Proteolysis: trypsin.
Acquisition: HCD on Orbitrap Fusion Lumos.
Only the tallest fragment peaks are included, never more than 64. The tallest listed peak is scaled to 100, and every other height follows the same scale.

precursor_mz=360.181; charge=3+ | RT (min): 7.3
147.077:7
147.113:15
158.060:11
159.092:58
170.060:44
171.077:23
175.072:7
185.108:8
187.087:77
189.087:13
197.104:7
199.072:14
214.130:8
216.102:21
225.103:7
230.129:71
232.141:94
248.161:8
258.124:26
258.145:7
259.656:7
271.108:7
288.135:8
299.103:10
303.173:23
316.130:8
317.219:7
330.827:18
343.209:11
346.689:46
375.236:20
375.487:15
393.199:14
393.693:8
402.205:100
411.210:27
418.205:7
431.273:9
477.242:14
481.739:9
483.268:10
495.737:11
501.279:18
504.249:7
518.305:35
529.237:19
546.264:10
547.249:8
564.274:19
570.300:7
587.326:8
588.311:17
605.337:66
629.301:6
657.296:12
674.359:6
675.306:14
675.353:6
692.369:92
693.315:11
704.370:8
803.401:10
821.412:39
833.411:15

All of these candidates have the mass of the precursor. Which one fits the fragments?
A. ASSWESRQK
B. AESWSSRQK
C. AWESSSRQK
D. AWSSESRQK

Best fit: C

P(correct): 0.99
Annotated peaks:
m/z 147.113: y1
m/z 431.273: y3
m/z 518.305: y4
m/z 259.656: y4++
m/z 605.337: y5
m/z 303.173: y5++
m/z 692.369: y6
m/z 346.689: y6++
m/z 821.412: y7
m/z 411.210: y7++
m/z 504.249: y8++
m/z 258.124: b2
m/z 258.145: y2-NH3
m/z 501.279: y4-NH3
m/z 587.326: y5-H2O
m/z 588.311: y5-NH3
m/z 674.359: y6-H2O
m/z 803.401: y7-H2O
m/z 402.205: y7-H2O++
m/z 495.737: y8-NH3++
m/z 230.129: a2
m/z 147.077: SS-CO internal
m/z 175.072: SS internal
m/z 288.135: WE-CO internal
m/z 316.130: WE internal
m/z 418.205: SSSR internal
m/z 159.092: imm. W